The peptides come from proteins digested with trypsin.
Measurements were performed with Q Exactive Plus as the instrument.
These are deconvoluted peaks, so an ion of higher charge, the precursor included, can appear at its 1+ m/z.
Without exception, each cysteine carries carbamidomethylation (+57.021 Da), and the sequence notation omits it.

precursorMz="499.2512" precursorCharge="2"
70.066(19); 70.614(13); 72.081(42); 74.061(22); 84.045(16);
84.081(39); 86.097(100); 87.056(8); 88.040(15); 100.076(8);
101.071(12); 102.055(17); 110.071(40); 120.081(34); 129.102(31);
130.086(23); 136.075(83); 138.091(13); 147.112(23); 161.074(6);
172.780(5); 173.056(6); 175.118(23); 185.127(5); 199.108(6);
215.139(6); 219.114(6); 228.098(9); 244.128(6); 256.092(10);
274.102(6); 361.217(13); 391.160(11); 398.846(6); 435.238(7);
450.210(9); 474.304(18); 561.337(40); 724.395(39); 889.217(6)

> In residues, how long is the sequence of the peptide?
A total of 9 residues.

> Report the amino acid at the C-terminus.
Residue: arginine (R).

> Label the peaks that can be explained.
Imm-V (72.081), Imm-T (74.061), Imm-L/I (86.097), a1 (88.040), Imm-Y (136.075), b2 (173.056), y1 (175.118), b3-H2O (256.092), b3 (274.102), y3 (361.217), y4 (474.304), y5 (561.337), y6 (724.395)

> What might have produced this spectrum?
- DGTYSLSVR [secure]

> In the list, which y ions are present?
y1, y3, y4, y5 and y6.

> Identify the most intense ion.
The identity of the m/z 86.097 peak is Imm-L/I: the immonium ion of leucine or isoleucine.

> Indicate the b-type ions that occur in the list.
b2 and b3.